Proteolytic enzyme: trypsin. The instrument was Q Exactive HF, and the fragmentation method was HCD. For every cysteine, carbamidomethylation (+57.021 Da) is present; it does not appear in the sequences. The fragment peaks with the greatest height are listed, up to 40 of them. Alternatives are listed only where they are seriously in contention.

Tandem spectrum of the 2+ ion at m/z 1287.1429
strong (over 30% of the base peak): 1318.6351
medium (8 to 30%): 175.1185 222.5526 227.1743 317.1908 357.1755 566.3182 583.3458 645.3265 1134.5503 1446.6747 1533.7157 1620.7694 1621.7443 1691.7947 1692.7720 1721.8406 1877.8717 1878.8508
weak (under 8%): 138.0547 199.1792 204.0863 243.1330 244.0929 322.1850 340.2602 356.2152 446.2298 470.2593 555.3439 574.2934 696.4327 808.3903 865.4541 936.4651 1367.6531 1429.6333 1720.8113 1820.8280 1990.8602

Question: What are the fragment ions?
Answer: 175.1185 y1; 317.1908 y3; 446.2298 y4; 574.2934 y5; 645.3265 y6; 808.3903 y7; 936.4651 y8; 1134.5503 y10; 1318.6351 y12; 1446.6747 y13; 1533.7157 y14; 1620.7694 y15; 1691.7947 y16; 1820.8280 y17; 1877.8717 y18; 227.1743 b2; 340.2602 b3; 583.3458 b5; 696.4327 b6; 566.3182 b5-NH3; 865.4541 b8-NH3; 199.1792 a2; 243.1330 int. LE; 244.0929 int. EN; 356.2152 int. LLE; 357.1755 int. LEN; 470.2593 int. LLEN

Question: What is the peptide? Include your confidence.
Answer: ILLENLGEASSQPSPTQYAQEAAR - 0.99

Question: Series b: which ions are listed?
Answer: b2, b3, b5 and b6.

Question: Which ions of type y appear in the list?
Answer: y1, y3, y4, y5, y6, y7, y8, y10, y12, y13, y14, y15, y16, y17 and y18.

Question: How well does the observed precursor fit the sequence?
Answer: The calculated m/z is 1287.1457, so the error is -2.2 ppm.

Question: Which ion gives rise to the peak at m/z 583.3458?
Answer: m/z 583.3458 represents b5, namely the first 5 residues (ILLEN), charge 1+.